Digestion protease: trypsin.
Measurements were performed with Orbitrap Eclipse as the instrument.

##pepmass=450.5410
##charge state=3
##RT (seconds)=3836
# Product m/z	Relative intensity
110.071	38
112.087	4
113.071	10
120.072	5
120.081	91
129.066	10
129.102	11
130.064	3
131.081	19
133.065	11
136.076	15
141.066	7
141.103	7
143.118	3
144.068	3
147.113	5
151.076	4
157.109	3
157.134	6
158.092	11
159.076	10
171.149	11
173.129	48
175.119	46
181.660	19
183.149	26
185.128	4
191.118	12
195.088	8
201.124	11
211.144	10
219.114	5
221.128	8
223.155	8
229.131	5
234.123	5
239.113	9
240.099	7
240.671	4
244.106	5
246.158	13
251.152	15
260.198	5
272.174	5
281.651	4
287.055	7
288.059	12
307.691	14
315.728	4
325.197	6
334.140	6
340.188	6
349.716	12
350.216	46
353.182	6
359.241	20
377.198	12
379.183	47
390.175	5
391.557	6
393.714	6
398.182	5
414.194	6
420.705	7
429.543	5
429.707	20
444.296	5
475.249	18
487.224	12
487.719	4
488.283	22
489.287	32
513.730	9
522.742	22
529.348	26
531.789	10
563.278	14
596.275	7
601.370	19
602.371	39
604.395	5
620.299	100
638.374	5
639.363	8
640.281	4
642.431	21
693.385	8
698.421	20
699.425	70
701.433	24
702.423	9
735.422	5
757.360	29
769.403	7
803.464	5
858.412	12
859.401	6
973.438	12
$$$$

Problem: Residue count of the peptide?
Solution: Residues: 12.

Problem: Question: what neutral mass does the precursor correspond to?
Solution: By the relation M = (m/z − 1.00728) × 3, M is 1348.601 Da.

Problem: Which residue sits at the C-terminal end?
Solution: Arginine (R).

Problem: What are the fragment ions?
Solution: 620.299 = y5; 120.081 = immonium F; 379.183 = y6^2; 175.119 = y1; 110.071 = immonium H; 757.360 = y6; 522.742 = y9^2; 429.707 = y7^2; 131.081 = a2; 563.278 = y4; 246.158 = y2; 487.224 = y8^2; 858.412 = y7; 973.438 = y8; 377.198 = y3; 158.092 = y1-NH3; 159.076 = b2; 513.730 = y9-H2O^2; 420.705 = y7-H2O^2; 596.275 = y10^2; 141.066 = b2-H2O; 334.140 = FAD internal; 229.131 = y2-NH3; 112.087 = immonium R-NH3; 157.109 = y1-H2O

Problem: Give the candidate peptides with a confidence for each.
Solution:
  GTFADTHGWMAR - 99%
Probably mixed in: TVPLELAR (2+, m/z 449.77): 201.124 = b2; 359.241 = y3; 488.283 = y4; 601.370 = y5; 698.421 = y6